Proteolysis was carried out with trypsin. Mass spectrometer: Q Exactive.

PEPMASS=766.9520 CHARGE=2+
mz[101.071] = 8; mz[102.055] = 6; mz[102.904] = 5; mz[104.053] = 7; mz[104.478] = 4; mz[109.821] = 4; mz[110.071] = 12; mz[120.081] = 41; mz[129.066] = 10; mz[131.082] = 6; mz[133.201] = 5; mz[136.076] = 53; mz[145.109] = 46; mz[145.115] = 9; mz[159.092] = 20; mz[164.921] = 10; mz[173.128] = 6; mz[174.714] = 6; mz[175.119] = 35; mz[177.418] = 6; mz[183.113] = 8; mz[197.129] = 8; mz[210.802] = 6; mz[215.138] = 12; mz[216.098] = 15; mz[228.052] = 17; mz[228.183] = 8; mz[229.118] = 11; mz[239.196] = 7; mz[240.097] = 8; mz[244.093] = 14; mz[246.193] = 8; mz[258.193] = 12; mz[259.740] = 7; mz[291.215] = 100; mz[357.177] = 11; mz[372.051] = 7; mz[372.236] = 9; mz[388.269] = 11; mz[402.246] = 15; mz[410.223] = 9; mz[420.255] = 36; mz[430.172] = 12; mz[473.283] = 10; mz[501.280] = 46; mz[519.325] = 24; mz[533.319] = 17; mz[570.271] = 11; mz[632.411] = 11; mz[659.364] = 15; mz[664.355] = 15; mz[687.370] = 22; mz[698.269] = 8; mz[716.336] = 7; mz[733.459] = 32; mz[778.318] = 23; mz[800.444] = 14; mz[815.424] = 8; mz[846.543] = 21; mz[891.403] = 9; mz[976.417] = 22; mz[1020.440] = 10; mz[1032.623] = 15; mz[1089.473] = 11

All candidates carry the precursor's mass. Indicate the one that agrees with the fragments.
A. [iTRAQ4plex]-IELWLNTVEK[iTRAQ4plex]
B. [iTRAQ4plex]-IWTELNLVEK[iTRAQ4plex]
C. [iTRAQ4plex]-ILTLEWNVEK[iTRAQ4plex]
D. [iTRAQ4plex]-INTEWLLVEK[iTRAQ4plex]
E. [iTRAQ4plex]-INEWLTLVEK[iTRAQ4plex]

[iTRAQ4plex]-INEWLTLVEK[iTRAQ4plex], labeled E.

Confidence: 99%
Assigned peaks: {"y1": 291.22, "y2": 420.26, "y3": 519.33, "y4": 632.41, "y5": 733.46, "y6": 846.54, "y7": 1032.62, "b1": 258.19, "b2": 372.24, "b3": 501.28, "b5": 800.44, "y2-H2O": 402.25, "a3": 473.28, "internal NEW": 430.17, "Imm-E": 102.06, "Imm-W": 159.09, "tag ion": 145.11}